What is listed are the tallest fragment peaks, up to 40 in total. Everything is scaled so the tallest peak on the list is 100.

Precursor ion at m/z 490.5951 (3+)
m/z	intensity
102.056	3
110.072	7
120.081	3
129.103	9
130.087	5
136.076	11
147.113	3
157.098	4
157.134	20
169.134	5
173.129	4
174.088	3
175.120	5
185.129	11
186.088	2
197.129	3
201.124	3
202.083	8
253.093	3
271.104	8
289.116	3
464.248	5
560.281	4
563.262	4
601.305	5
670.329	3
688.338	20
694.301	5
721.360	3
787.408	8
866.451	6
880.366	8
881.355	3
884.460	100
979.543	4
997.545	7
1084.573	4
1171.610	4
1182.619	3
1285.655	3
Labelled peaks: 175.120 (y(1) +R), 464.248 (y(4) +TST), 601.305 (y(5) +H), 688.338 (y(6) +S), 787.408 (y(7) +V), 884.460 (y(8) +P), 997.545 (y(9) +L), 1084.573 (y(10) +S), 1171.610 (y(11) +S), 1285.655 (y(12) +N), 185.129 (b(2) +LA), 670.329 (y(6)-H2O), 866.451 (y(8)-H2O), 979.543 (y(9)-H2O), 157.134 (a(2)), 169.134 (internal-PV-CO), 173.129 (internal-SL-CO), 174.088 (internal-NS-CO), 186.088 (internal-AN), 197.129 (internal-PV), 201.124 (internal-SL), 202.083 (internal-NS), 271.104 (internal-NSS-H2O), 289.116 (internal-NSS), 110.072 (imm H)
Possible sequences:
  LANSSLPVSHTSTR (prob. 99%)
Modified residues: none
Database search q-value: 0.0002
Protein: Protein kinase, putative (Tb10.61.1900, Q388C7)
Location: 527-540
Protein's organism: Trypanosoma brucei

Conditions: The biological source of the sample is Trypanosoma brucei. Sample details: material: cells; time: bloodstream form. Protease for the digest: trypsin. Instrument for these spectra: Q Exactive. The software merged each recognised isotope cluster into one peak at charge 1.